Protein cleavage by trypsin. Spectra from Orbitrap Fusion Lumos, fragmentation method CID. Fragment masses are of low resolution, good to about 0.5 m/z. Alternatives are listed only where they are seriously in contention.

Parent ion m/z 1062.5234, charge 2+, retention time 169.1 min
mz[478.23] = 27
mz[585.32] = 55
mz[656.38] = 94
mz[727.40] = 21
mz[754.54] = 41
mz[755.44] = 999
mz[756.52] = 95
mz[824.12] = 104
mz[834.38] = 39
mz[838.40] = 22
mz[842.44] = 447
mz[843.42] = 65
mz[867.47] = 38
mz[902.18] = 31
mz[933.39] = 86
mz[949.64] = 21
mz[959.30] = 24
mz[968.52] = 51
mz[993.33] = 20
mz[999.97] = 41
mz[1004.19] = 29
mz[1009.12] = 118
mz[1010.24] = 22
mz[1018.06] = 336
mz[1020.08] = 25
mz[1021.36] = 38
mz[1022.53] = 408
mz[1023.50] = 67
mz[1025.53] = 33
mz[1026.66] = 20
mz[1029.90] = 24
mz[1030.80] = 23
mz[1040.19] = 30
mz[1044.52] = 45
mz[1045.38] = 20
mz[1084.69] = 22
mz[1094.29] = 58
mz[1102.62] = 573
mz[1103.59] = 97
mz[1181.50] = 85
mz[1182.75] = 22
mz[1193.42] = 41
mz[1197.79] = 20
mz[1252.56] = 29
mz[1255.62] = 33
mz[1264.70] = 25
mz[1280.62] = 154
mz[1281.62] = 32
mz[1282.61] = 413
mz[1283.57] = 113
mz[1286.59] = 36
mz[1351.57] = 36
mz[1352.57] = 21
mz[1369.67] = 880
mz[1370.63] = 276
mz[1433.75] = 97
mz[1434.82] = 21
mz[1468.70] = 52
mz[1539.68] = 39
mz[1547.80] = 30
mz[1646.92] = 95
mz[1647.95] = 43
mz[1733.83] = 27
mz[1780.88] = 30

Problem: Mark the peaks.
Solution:
| m/z | ion |
|---|---|
| 478.23 | y5 |
| 838.40 | y8 +FNV |
| 1022.53 | y10 +PS |
| 1282.61 | y12 +PY |
| 1369.67 | y13 +S |
| 1468.70 | y14 +V |
| 1539.68 | y15 +A |
| 1780.88 | y18 +PGS |
| 585.32 | b5 |
| 656.38 | b6 +A |
| 755.44 | b7 +V |
| 842.44 | b8 +S |
| 1102.62 | b10 +PY |
| 1286.59 | b12 +PS |
| 1433.75 | b13 +F |
| 1547.80 | b14 +N |
| 1646.92 | b15 +V |
| 1733.83 | b16 +S |
| 1264.70 | y12-H2O |
| 1351.57 | y13-H2O |
| 1084.69 | b10-H2O |
| 1181.50 | b11-H2O |
| 727.40 | a7 |
| 756.52 | b7 iso1 |
| 843.42 | b8 iso1 |
| 1023.50 | y10 iso1 |
| 1103.59 | b10 iso1 |
| 1283.57 | y12 iso1 |
| 1370.63 | y13 iso1 |
| 1434.82 | b13 iso1 |
| 1647.95 | b15 iso1 |

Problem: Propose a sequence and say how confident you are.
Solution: [TMT6plex]-GGPGSAVSPYPSFNVSSDVA [almost certain, 99%]

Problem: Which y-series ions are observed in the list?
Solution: y5, y8, y10, y12, y13, y14, y15 and y18.

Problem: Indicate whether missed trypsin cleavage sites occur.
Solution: Zero.